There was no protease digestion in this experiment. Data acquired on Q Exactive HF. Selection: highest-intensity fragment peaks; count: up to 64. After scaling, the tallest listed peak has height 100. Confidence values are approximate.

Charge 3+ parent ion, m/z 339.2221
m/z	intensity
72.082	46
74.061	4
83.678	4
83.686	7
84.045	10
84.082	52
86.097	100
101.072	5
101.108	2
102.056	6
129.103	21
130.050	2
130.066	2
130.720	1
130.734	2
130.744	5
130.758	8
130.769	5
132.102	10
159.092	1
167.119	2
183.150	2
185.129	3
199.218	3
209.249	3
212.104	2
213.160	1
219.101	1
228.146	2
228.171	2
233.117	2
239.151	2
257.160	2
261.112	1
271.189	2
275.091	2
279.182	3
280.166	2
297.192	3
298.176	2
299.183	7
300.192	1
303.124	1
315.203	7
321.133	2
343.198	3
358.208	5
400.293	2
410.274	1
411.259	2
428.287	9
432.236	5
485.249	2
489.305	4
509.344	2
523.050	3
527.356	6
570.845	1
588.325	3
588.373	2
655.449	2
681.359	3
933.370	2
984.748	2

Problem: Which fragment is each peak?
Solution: 72.082 imm. V, 74.061 imm. T, 84.045 imm. Q-NH3, 84.082 imm. K-NH3, 86.097 imm. L/I, 101.072 imm. Q, 101.108 a1, 132.102 y1, 213.160 int. VL, 228.171 int. VK, 257.160 int. KQ, 297.192 b3-H2O, 298.176 b3-NH3, 300.192 int. SVL, 315.203 b3, 343.198 y3-H2O, 358.208 int. KQT, 400.293 a4, 410.274 b4-H2O, 411.259 b4-NH3, 428.287 b4, 489.305 y4, 509.344 b5-H2O, 527.356 b5, 588.373 y5, 655.449 b6

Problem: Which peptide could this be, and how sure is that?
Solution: KSVLVKQTI
Assignment confidence: 98%

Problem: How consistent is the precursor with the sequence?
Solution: The computed m/z is 339.2219; the error is therefore +0.7 ppm.

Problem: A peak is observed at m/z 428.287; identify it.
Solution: m/z 428.287, ion b4, the first 4 residues (KSVL), charge 1+.